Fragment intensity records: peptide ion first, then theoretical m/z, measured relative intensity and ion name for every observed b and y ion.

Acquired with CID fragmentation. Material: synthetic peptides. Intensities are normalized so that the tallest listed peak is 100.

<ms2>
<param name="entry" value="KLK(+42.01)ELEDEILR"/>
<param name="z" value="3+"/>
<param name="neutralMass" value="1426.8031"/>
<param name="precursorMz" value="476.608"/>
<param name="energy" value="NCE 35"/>
<mz>175.119 201.147 242.186 265.668 271.171 288.203 323.182 327.713 387.703 392.234 401.287 412.292 444.245 449.748 508.767 514.269 530.330 541.334 570.811 593.819 627.353 645.357 654.419 774.399 783.461 898.488 1027.531 1140.615</mz>
<intensity>16 2 3 3 3 64 62 22 16 93 72 27 10 41 12 53 30 37 53 3 21 100 36 15 40 6 7 1</intensity>
<assignment>"y1" "y3^2" "b2" "y4^2" "b4^2" "y2" "y5^2" "b5^2" "y6^2" "b6^2" "y3" "b3" "y7^2" "b7^2" "y8^2" "b8^2" "y4" "b4" "b9^2" "y9^2" "b10^2" "y5" "b5" "y6" "b6" "b7" "b8" "b9"</assignment>
</ms2>

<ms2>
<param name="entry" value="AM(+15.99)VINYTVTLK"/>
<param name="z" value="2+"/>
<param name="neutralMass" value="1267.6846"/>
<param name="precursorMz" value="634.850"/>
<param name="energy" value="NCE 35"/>
<mz>219.080 260.197 318.148 361.245 431.232 460.313 476.279 525.813 545.275 561.361 599.331 708.339 724.424 809.386 838.467 908.455 951.551 1009.502 1050.619 1122.586</mz>
<intensity>30 5 45 27 24 14 16 2 9 25 9 11 20 6 88 12 98 7 100 5</intensity>
<assignment>"b2" "y2" "b3" "y3" "b4" "y4" "y8^2" "y9^2" "b5" "y5" "y10^2" "b6" "y6" "b7" "y7" "b8" "y8" "b9" "y9" "b10"</assignment>
</ms2>

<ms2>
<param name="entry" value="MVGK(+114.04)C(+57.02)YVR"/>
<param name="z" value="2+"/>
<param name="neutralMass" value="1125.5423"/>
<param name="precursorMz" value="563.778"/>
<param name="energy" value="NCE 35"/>
<mz>175.119 231.116 274.187 288.138 420.213 437.251 448.724 498.258 530.276 597.281 690.306 839.419 853.370 896.441 952.438 995.509</mz>
<intensity>6 13 5 3 8 9 100 28 14 35 5 7 4 86 14 4</intensity>
<assignment>"y1" "b2" "y2" "b3" "y5^2" "y3" "y6^2" "y7^2" "b4" "y4" "b5" "y5" "b6" "y6" "b7" "y7"</assignment>
</ms2>

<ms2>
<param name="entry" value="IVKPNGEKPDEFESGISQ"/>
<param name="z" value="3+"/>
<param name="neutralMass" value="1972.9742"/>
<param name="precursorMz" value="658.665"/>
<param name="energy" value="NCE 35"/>
<mz>234.108 341.255 433.758 491.246 604.320 620.289 677.854 742.375 767.357 785.891 814.402 817.371 866.509 870.944 914.460 1108.479</mz>
<intensity>9 1 2 4 5 2 3 11 2 4 9 1 2 100 60 1</intensity>
<assignment>"y2" "b3" "b8^2" "y5" "b11^2" "y6" "b12^2" "b13^2" "y7" "b14^2" "b15^2" "y15^2" "b8" "b16^2" "b17^2" "y10"</assignment>
</ms2>